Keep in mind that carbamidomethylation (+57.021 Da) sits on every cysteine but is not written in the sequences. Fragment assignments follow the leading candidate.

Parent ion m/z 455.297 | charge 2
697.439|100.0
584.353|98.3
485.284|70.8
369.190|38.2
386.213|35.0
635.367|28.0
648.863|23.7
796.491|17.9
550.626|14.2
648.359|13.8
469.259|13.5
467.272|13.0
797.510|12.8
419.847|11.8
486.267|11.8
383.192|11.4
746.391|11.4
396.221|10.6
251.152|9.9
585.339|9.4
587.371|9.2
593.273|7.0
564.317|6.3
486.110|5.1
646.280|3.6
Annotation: 386.213 is y3 | 485.284 is y4 | 584.353 is y5 | 697.439 is y6 | 796.491 is y7 | 369.190 is y3-NH3 | 467.272 is y4-H2O
Peptide matches: {"LVIVVPNR": "99%"}
Modified residues: none
Calculated monoisotopic mass: 908.5807 Da
Protein: Methyltransferase type 11 domain-containing protein (BruAb1_1962, Q57AR8)
Residues: 128-135
Organism: Brucella abortus
Measured neutral mass: 908.579 Da

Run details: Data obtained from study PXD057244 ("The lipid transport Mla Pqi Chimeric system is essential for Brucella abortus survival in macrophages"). The sample was obtained from Brucella abortus. Sample details: material: cell lysate; extract: Strep-tag affinity pull-down of MpcA (MagStrep XT beads). The proteins had been digested by trypsin. Instrument: timsTOF Pro.